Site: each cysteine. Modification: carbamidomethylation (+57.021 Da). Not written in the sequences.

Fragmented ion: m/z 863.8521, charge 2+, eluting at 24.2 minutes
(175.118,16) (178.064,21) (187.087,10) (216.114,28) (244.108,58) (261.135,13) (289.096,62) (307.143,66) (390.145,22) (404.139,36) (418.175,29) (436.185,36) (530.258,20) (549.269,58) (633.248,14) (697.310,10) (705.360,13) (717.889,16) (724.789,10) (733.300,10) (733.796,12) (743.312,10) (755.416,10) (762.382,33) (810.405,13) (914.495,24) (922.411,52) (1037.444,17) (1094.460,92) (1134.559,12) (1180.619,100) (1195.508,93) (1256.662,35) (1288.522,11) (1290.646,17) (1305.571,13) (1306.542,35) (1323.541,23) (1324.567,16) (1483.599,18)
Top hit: GWCQTGDCGGVLECK
Match confidence: 99%
Next best: none
Molecular formula: C69H107N21O25S3; Calculated mass: 1725.6909 Da; Cleavages seen: 11 of 14; Neutral mass: 1725.690 Da; Residues the ladder does not order: G1-W2, G10-V11, C14-K15
Assignments: 216.114 (a2), 244.108 (b2), 289.096 (internal CQ), 307.143 (y2), 390.145 (internal CQT), 404.139 (b3), 418.175 (y3-H2O), 436.185 (y3), 549.269 (y4), 633.248 (b5), 705.360 (y6), 733.300 (y13-H2O^2), 733.796 (y13-NH3^2), 762.382 (y7), 922.411 (y8), 1037.444 (y9), 1094.460 (y10), 1195.508 (y11), 1306.542 (y12-NH3), 1483.599 (y13)

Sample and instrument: Biological source: Nicotiana benthamiana. The enzyme used for digestion was trypsin. Tandem mass spectra were obtained on Q Exactive by means of HCD fragmentation.